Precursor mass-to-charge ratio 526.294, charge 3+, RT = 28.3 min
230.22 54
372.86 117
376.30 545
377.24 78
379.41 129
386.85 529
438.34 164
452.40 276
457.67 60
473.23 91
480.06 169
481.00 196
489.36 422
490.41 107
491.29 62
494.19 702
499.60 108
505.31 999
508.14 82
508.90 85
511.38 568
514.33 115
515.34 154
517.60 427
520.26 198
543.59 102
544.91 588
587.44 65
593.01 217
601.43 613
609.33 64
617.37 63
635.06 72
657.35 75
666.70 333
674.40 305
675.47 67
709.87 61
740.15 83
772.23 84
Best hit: [TMT6plex]-HGGQYMGQLK[TMT6plex]
Confidence: firm
Calculated monoisotopic mass: 1575.8597 Da
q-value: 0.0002
Taxon: Homo sapiens
Order taken from the database: H1-Q4
Explained peaks: {"y1": 376.30, "y1 M+1": 377.24, "b5 2+": 386.85, "b6 2+": 452.40, "b7 2+": 481.00, "y2": 489.36, "y2 M+1": 490.41, "prec-H2O 3+": 520.26, "b8 2+": 544.91, "b9 2+": 601.43, "b4": 609.33, "y3": 617.37, "y4-NH3": 657.35, "y4": 674.40, "y4 M+1": 675.47, "b5": 772.23}

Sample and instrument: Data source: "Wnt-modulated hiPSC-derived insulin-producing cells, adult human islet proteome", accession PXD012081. The biological material was derived from Homo sapiens. The digest was prepared with trypsin. Fragment spectra were generated by CID and measured on Orbitrap Fusion. Expect fragment mass errors of up to 0.5 m/z.